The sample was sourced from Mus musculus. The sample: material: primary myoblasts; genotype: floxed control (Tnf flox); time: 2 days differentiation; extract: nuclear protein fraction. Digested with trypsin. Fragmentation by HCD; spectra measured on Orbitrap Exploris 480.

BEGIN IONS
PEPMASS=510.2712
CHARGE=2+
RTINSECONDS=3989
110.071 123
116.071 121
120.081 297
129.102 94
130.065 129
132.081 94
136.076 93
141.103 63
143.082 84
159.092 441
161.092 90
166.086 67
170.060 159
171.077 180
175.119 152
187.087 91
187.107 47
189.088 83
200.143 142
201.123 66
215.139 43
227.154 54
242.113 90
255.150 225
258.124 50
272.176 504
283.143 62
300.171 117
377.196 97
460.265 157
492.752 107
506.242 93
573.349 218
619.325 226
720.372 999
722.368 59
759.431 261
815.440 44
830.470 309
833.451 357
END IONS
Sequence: WLTLEVCR
Assignment confidence: secure
Mods: none | Formula: C46H74N12O12S | Calculated monoisotopic mass: 1018.5270 Da | Precursor mass error: +0.8 ppm | Neutral mass: 1018.528 Da | Residues the ladder does not order: V6-C7
Peak annotations: 720.372 (y6) | 272.176 (a2) | 159.092 (immonium W) | 833.451 (y7) | 619.325 (y5) | 175.119 (y1) | 300.171 (b2) | 377.196 (y3) | 506.242 (y4) | 815.440 (y7-H2O) | 215.139 (int LT)